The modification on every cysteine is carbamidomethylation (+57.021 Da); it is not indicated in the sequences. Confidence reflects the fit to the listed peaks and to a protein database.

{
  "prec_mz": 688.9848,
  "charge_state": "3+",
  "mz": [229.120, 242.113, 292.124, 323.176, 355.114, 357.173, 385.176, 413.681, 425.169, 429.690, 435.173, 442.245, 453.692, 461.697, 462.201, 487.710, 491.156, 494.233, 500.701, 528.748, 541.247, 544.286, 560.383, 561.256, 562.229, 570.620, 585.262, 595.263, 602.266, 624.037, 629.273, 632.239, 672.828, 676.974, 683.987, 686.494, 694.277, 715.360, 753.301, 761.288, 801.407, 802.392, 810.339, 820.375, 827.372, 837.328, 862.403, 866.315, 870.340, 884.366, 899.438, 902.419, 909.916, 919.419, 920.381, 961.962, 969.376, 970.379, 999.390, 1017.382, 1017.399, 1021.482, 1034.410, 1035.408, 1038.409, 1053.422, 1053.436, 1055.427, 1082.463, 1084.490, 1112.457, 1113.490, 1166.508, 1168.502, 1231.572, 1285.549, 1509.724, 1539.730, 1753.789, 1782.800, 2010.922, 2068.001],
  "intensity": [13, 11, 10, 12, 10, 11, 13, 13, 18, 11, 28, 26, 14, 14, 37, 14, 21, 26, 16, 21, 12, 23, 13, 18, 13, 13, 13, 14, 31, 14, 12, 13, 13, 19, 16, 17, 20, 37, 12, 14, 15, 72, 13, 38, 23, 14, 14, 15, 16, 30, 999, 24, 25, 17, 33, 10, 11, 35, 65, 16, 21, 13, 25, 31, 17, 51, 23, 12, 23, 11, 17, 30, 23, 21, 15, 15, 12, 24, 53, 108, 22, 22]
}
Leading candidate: DINECK(+162.05)MIPSLCTHGK
Probability: 80%
Competing matches: anything else, 20%
Precursor neutral mass: 2063.933 Da
Peak annotations: 899.438 [y8], 802.392 [y7], 1053.422 [b7], 462.201 [internal-SLCT], 715.360 [y6], 602.266 [y5], 1035.408 [b7-H2O], 442.245 [y4], 909.916 [y14-H2O²⁺], 1166.508 [b8], 694.277 [internal-NECK(+162.05)], 461.697 [b6²⁺], 632.239 [b5], 229.120 [b2]

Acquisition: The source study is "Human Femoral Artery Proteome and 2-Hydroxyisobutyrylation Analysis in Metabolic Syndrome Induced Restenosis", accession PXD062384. The sample was obtained from Homo sapiens. The digest was prepared with trypsin. Run on timsTOF Pro. Note that fragments of known charge are reported as if singly charged.